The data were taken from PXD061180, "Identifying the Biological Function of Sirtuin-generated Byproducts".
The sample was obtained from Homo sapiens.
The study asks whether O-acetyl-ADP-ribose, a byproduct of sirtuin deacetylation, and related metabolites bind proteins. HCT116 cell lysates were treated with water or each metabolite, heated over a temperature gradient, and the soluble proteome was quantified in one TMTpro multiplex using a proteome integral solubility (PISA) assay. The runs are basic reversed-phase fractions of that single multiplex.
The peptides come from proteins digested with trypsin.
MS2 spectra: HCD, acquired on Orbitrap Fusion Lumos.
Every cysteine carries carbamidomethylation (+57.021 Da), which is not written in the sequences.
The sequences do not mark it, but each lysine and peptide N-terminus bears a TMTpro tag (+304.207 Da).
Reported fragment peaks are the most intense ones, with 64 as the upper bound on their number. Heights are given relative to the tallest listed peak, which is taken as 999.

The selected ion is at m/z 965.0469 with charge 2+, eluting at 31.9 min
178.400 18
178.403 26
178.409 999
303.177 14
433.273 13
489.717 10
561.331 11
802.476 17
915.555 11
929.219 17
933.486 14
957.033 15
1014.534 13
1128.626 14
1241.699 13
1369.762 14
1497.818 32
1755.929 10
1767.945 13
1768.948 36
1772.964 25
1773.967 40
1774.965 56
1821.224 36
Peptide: QQQLLNQQVLEQR (0.90)
Mods: only the fixed ones; Monoisotopic mass: 1928.0764 Da; Precursor error: +1.5 ppm; Intensity explained: 5%; Organism: Homo sapiens; Observed mass: 1928.079 Da
Peak assignments:
m/z 303.177: y(2)+
m/z 433.273: b(1)+
m/z 561.331: b(2)+
m/z 802.476: b(4)+
m/z 915.555: b(5)+
m/z 1014.534: y(8)+